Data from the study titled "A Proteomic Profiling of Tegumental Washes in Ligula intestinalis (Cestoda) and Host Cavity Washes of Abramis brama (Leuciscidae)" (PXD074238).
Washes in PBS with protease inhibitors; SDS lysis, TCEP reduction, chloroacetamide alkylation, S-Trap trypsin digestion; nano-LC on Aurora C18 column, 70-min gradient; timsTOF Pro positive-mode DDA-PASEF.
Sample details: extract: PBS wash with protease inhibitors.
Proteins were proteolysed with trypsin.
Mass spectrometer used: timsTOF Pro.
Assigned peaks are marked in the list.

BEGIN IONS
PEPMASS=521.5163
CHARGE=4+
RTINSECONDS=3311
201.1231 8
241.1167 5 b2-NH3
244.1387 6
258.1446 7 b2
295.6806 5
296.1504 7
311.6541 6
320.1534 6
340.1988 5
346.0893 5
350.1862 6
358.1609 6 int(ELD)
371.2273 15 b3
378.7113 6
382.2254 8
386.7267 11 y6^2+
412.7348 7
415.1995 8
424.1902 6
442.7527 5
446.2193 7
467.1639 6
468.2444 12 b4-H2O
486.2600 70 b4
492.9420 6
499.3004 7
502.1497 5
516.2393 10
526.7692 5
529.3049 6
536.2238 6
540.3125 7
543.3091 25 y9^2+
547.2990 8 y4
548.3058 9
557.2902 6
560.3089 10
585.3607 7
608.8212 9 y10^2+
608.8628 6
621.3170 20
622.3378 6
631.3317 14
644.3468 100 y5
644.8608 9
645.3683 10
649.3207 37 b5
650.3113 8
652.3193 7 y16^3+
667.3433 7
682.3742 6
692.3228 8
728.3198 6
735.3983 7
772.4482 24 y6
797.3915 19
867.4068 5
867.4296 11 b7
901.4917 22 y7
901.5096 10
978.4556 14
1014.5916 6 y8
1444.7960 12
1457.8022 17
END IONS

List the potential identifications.
KELDYFAMALEKPQRPF
Confidence: 0.99

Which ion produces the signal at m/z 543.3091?
The peak at m/z 543.3091 belongs to y9^2+, i.e. the last 9 residues (ALEKPQRPF), charge 2+.

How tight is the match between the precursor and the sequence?
Using the theoretical m/z of 521.5225, one obtains an error of -11.9 ppm.